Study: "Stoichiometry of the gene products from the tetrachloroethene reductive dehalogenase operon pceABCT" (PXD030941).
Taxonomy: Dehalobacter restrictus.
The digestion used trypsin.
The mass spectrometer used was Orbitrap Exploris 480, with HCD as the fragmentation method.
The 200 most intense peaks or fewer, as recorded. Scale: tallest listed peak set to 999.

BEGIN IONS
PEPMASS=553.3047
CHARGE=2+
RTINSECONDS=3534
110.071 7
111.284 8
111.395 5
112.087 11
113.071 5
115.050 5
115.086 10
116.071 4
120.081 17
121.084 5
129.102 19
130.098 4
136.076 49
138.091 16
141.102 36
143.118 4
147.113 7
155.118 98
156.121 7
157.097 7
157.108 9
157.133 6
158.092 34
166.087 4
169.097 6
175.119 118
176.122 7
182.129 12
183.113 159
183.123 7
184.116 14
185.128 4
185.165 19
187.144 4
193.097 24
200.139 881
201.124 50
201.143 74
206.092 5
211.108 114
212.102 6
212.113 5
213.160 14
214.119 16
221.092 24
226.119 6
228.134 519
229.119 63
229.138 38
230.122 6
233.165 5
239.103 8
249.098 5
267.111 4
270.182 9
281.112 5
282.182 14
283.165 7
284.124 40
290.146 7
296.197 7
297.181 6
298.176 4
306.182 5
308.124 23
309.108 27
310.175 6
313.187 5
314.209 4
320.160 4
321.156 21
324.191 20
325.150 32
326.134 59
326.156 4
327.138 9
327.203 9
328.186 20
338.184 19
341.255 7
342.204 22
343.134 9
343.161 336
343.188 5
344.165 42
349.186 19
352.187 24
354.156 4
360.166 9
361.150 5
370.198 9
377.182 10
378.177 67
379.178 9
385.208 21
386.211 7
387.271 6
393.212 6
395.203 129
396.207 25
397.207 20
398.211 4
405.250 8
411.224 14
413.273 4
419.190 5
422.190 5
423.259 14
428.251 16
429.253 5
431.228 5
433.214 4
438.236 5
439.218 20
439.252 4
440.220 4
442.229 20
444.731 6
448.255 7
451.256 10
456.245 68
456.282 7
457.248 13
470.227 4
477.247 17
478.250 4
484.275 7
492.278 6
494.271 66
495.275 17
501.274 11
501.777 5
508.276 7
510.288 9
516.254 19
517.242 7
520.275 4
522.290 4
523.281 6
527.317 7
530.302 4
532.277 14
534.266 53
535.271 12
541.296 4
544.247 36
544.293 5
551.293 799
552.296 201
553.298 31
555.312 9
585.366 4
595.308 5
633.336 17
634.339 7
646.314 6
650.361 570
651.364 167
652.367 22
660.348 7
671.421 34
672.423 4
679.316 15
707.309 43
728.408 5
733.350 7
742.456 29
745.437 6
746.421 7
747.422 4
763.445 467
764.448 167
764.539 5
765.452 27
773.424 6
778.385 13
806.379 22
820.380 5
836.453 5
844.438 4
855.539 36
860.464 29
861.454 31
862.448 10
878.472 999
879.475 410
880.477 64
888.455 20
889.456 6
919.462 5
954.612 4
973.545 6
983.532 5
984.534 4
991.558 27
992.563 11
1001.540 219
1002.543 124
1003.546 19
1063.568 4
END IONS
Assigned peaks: y1 = 175.119 | y2 = 338.184 | y3 = 395.203 | y4 = 494.271 | y5 = 551.293 | y6 = 650.361 | y7 = 763.445 | y8 = 878.472 | y9 = 991.558 | b2 = 228.134 | b3 = 343.161 | b4 = 456.245 | b5 = 555.312 | y1-H2O = 157.108 | y1-NH3 = 158.092 | y2-NH3 = 321.156 | y3-NH3 = 378.177 | y4-NH3 = 477.247 | y5-NH3 = 534.266 | y6-NH3 = 633.336 | y7-NH3 = 746.421 | y8-H2O = 860.464 | y8-NH3 = 861.454 | y8-NH3 2+ = 431.228 | y9-H2O = 973.545 | b2-NH3 = 211.108 | b3-H2O = 325.150 | b3-NH3 = 326.134 | b4-H2O = 438.236 | b4-NH3 = 439.218 | b6-NH3 = 595.308 | a2 = 200.139 | a4 = 428.251 | a5 = 527.317 | precursor-H2O 2+ = 544.293 | internal-VG-CO = 129.102 | internal-VG = 157.097 | internal-LV-CO = 185.165 | internal-GY-CO = 193.097 | internal-LD-CO = 201.124 | internal-LV = 213.160 | internal-GVG = 214.119 | internal-GY = 221.092 | internal-LD = 229.119 | internal-LVG = 270.182 | internal-VGVG = 313.187 | internal-VGY = 320.160 | internal-DLV = 328.186 | internal-LDL = 342.204 | internal-GVGY = 377.182 | internal-DLVG = 385.208 | imm(R-NH3) = 112.087 | imm(Y) = 136.076 | y1 isotope = 176.122 | a2 isotope = 201.143 | b2-NH3 isotope = 212.113 | b2 isotope = 229.138 | internal-LD isotope = 230.122 | b3-H2O isotope = 326.156 | b3-NH3 isotope = 327.138 | b3 isotope = 344.165 | y3-NH3 isotope = 379.178 | internal-DLVG isotope = 386.211 | y3 isotope = 396.207 | a4 isotope = 429.253 | b4-NH3 isotope = 440.220 | b4 isotope = 457.248 | y4-NH3 isotope = 478.250 | y4 isotope = 495.275 | y5-NH3 isotope = 535.271 | y5 isotope = 552.296 | y5 2nd isotope = 553.298 | y6-NH3 isotope = 634.339 | y6 isotope = 651.364 | y6 2nd isotope = 652.367 | y7-NH3 isotope = 747.422 | y7 isotope = 764.448 | y7 2nd isotope = 765.452 | y8 isotope = 879.475 | y8 2nd isotope = 880.477 | y9 isotope = 992.563
Proposed sequence: NLDLVGVGYR (very high, 99%)
Theoretical neutral mass: 1104.5928 Da
Error: +1.9 ppm
From protein: Large ribosomal subunit protein uL6 (rplF, A0A857DG94)
Organism: Dehalobacter restrictus